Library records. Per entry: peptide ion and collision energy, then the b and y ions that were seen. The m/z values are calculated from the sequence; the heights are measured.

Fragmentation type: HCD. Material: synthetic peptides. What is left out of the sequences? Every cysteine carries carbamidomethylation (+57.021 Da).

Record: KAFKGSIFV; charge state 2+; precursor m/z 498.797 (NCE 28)
118.086	35	y(1)
200.139	7	b(2)
265.155	100	y(2)
347.208	11	b(3)
366.724	7	b(7)++
399.231	3	y(7)++
440.258	28	b(8)++
475.303	17	b(4)
532.324	5	b(5)
619.356	12	b(6)
650.387	9	y(6)
732.440	86	b(7)
797.456	30	y(7)
868.493	44	y(8)
879.509	48	b(8)

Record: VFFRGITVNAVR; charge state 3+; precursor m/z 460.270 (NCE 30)
175.119	27	y(1)
247.144	9	b(2)
274.187	5	y(2)
345.224	21	y(3)
459.267	61	y(4)
460.771	11	b(8)++
493.299	2	y(9)++
550.314	1	b(4)
558.336	24	y(5)
566.833	96	y(10)++
607.335	2	b(5)
640.367	100	y(11)++
659.383	14	y(6)
720.419	7	b(6)
821.467	20	b(7)
829.489	6	y(8)
920.535	2	b(8)

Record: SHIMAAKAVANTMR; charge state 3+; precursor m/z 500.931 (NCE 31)
175.119	10	y(1)
225.098	100	b(2)
306.159	3	y(2)
338.182	36	b(3)
346.181	1	y(6)++
370.200	3	b(7)++
405.718	17	b(8)++
407.207	8	y(3)
445.747	12	y(8)++
455.252	7	b(9)++
469.223	12	b(4)
481.266	8	y(9)++
516.785	11	y(10)++
521.250	28	y(4)
540.260	19	b(5)
582.305	27	y(11)++
592.287	84	y(5)
611.297	26	b(6)
638.847	35	y(12)++
691.356	59	y(6)
739.392	5	b(7)
762.393	71	y(7)
810.429	4	b(8)
890.488	12	y(8)
961.525	5	y(9)
1032.562	7	y(10)

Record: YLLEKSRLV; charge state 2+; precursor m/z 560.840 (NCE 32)
118.086	3	y(1)
231.170	2	y(2)
277.155	82	b(2)
301.703	6	y(5)++
366.224	8	y(6)++
387.271	4	y(3)
390.239	10	b(3)
422.766	75	y(7)++
445.758	12	b(7)++
474.303	34	y(4)
479.308	48	y(8)++
502.300	6	b(8)++
519.281	3	b(4)
602.398	57	y(5)
647.376	1	b(5)
731.441	73	y(6)
734.408	1	b(6)
844.525	100	y(7)
890.509	1	b(7)
957.609	7	y(8)

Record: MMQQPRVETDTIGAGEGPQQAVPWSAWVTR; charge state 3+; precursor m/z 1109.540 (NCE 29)
175.119	3	y(1)
263.088	1	b(2)
276.167	5	y(2)
375.235	6	y(3)
391.147	2	b(3)
501.761	6	y(8)++
519.205	2	b(4)
551.296	1	y(9)++
561.314	7	y(4)
608.776	1	b(10)++
632.352	5	y(5)
659.300	2	b(11)++
719.383	8	y(6)
744.353	2	b(13)++
763.399	3	y(13)++
772.359	1	b(6)
791.910	1	y(14)++
808.382	1	b(15)++
871.428	2	b(7)
872.903	1	b(16)++
884.942	1	y(16)++
901.414	1	b(17)++
905.463	3	y(7)
949.940	1	b(18)++
1000.470	2	b(8)
1002.516	100	y(8)
1005.513	4	y(19)++
1013.970	1	b(19)++
1077.999	3	b(20)++
1101.584	19	y(9)
1113.518	4	b(21)++
1164.074	2	y(22)++
1172.621	12	y(10)
1216.545	4	b(10)
1228.596	1	y(23)++
1300.680	5	y(11)
1317.593	4	b(11)
1404.707	2	y(26)++
1430.677	10	b(12)
1487.698	2	b(13)
1525.791	3	y(13)
1558.735	6	b(14)
1582.812	3	y(14)
1615.757	4	b(15)
1744.799	7	b(16)
1801.821	3	b(17)
1896.935	1	y(18)

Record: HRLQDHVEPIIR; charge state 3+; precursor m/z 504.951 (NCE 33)
175.119	26	y(1)
249.674	8	y(4)++
268.159	3	b(4)++
288.203	4	y(2)
294.167	4	b(2)
325.672	24	b(5)++
394.202	88	b(6)++
401.287	3	y(3)
407.251	2	b(3)
432.259	14	y(7)++
443.736	24	b(7)++
489.772	2	y(8)++
498.340	100	y(4)
508.257	40	b(8)++
535.310	5	b(4)
556.783	9	b(9)++
613.325	6	b(10)++
627.382	60	y(5)
650.337	50	b(5)
669.867	1	b(11)++
688.394	3	y(11)++
726.451	36	y(6)
787.396	20	b(6)
863.510	5	y(7)
886.464	2	b(7)
978.537	1	y(8)
1015.507	2	b(8)

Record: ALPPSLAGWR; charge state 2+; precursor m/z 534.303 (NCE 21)
175.119	1	y(1)
185.128	2	b(2)
282.181	1	b(3)
393.716	1	y(7)++
418.220	1	y(3)
442.243	100	y(8)++
489.257	1	y(4)
498.785	1	y(9)++
689.373	1	y(6)
786.426	3	y(7)
883.478	6	y(8)